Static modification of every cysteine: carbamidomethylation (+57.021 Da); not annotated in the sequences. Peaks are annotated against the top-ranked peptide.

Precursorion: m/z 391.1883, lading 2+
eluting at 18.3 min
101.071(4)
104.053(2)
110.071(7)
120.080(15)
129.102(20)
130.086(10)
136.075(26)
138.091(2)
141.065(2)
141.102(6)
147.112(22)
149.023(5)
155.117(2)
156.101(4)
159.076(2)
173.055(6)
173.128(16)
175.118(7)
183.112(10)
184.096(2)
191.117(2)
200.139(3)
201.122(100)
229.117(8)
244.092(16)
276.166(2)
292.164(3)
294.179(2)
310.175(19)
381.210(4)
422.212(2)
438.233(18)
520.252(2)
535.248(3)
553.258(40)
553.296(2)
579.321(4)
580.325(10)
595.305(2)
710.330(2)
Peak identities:
147.112: y1 +K
310.175: y2 +Y
381.210: y3 +A
438.233: y4 +G
553.258: y5 +D
229.117: b2 +DL
129.102: y1-H2O
130.086: y1-NH3
292.164: y2-H2O
535.248: y5-H2O
201.122: a2
173.055: internal-DG
244.092: internal-DGA
136.075: immonium Y
Putative peptide: DLDGAYK (prob. 99%)
PTMs: none; Calculated mass: 780.3654 Da; Error: -4.3 ppm; Explained intensity: 71%; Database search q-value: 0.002; Order not fixed by the main ion series: D1-L2

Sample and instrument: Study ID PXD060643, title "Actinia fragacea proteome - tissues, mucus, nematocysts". Taxon: Actinia fragacea. Recorded for this sample: extract: SDT buffer protein extract, trypsin digest. The proteins underwent trypsin digestion. The instrument in this experiment was Q Exactive HF; ions were fragmented by HCD.